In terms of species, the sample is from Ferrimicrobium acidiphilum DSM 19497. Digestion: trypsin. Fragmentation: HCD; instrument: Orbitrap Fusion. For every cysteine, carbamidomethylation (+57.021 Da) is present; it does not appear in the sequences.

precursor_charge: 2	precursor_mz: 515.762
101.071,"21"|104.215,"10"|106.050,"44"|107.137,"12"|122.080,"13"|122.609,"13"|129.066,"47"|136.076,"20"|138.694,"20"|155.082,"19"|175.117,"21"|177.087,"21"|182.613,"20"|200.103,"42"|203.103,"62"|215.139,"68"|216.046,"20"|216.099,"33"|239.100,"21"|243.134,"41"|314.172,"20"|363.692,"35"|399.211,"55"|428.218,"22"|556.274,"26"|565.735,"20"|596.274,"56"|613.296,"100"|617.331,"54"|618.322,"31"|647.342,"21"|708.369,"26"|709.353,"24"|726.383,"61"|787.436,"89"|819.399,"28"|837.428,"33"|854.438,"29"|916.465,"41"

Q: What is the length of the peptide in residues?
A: It has 11 residues.

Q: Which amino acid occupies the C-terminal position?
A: Serine, i.e. S.

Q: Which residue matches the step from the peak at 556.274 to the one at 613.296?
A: That is a gap of 57.022, so it matches glycine (G) (residue mass 57.021).

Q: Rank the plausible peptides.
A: QALDQGLAGAS
Confidence: secure, 99%

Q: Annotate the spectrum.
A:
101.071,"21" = a1|104.215,"10" = ?|106.050,"44" = y1|107.137,"12" = ?|122.080,"13" = ?|122.609,"13" = ?|129.066,"47" = ?|136.076,"20" = ?|138.694,"20" = ?|155.082,"19" = ?|175.117,"21" = ?|177.087,"21" = y2|182.613,"20" = ?|200.103,"42" = b2|203.103,"62" = ?|215.139,"68" = ?|216.046,"20" = ?|216.099,"33" = y3-H2O|239.100,"21" = ?|243.134,"41" = ?|314.172,"20" = ?|363.692,"35" = ?|399.211,"55" = ?|428.218,"22" = b4|556.274,"26" = b5|565.735,"20" = ?|596.274,"56" = b6-NH3|613.296,"100" = b6|617.331,"54" = ?|618.322,"31" = ?|647.342,"21" = ?|708.369,"26" = b7-H2O|709.353,"24" = b7-NH3|726.383,"61" = b7|787.436,"89" = ?|819.399,"28" = ?|837.428,"33" = ?|854.438,"29" = b9|916.465,"41" = ?

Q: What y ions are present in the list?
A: y1 and y2.

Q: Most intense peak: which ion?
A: The ion b6 accounts for m/z 613.296: the first 6 residues (QALDQG), charge 1+.

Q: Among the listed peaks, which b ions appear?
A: b2, b4, b5, b6, b7 and b9.

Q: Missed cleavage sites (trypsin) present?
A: There are none.